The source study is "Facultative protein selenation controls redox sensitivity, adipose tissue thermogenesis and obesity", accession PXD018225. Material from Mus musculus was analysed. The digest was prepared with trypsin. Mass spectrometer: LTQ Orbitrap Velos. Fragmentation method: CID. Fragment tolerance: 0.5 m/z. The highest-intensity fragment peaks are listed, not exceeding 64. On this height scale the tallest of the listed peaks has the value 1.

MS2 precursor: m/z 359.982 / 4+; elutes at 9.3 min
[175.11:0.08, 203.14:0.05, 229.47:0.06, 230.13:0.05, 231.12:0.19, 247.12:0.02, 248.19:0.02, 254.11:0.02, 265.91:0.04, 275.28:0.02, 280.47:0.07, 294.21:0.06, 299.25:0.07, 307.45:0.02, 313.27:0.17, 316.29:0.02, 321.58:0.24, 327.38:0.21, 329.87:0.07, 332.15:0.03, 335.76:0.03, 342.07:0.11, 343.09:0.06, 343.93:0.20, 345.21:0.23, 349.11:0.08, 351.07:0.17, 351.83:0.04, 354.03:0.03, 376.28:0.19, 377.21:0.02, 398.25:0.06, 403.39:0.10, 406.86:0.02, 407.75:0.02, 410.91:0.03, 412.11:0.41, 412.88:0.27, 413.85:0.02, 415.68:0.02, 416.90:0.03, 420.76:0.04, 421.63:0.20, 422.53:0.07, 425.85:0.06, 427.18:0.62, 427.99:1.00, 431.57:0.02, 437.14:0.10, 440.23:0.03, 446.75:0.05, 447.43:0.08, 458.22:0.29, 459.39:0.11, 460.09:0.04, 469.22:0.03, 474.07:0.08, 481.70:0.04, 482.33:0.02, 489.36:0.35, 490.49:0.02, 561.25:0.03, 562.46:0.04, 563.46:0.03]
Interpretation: [TMT6plex]-K[TMT6plex]VHRPWR
P(correct): 0.90
PTMs: a TMT 6/10/11-plex tag on the N-terminus and a TMT 6/10/11-plex tag on K1
Theoretical neutral mass: 1435.8930 Da
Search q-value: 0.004
Residues whose order the peaks leave open: K1-V2, P5-W6
Fragment annotation: {"y1": 175.11, "b4+++": 327.38, "b2++": 343.93, "y5++": 376.28, "b3++": 412.11, "y3": 458.22, "y3 isotope": 459.39}